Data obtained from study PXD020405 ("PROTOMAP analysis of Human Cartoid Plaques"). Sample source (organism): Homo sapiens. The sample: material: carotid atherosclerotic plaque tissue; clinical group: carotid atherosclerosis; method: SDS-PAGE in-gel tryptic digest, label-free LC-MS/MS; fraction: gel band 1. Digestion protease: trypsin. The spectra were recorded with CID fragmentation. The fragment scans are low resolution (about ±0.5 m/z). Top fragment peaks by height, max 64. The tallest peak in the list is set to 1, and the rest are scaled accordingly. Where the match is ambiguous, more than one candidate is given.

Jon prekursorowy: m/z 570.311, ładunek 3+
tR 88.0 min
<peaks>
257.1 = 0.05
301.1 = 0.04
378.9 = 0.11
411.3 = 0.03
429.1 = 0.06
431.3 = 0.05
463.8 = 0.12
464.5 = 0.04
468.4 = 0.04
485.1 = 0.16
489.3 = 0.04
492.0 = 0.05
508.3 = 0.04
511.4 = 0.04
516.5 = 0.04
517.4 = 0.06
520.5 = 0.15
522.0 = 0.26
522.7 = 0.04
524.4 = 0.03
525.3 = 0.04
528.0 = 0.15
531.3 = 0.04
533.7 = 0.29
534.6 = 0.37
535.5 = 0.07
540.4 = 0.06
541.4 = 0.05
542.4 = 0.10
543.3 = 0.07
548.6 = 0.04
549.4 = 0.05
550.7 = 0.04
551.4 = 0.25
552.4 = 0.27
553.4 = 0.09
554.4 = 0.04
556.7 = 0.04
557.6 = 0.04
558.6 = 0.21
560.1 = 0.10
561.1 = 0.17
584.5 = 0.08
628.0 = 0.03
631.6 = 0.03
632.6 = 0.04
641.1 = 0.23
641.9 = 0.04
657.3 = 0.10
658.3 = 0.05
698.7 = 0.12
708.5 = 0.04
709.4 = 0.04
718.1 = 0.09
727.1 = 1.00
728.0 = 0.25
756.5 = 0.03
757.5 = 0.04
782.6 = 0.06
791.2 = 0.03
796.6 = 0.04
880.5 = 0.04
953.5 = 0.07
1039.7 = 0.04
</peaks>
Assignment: (fo)-VEGDLKGPEVDIKGPK (prob. 45%) / (fo)-VEGDLKGPEVDLKGPK (prob. 45%)
The I/L forms fit the peaks equally well.
Precursor neutral mass: 1707.911 Da
Annotated peaks under the best match:
301.1  y3
542.4  y5
657.3  y6
756.5  y7
378.9  y7 2+
492.0  y9 2+
1039.7  y10
520.5  y10 2+
698.7  y13 2+
727.1  y14 2+
485.1  y14 3+
528.0  y15 3+
257.1  b2
429.1  b4
953.5  b9
718.1  y14-H2O 2+
522.0  b15 3+ or y15-H2O 3+
584.5  y11 2+ or b11 2+
641.1  y12 2+ or b12 2+
658.3  y6 isotope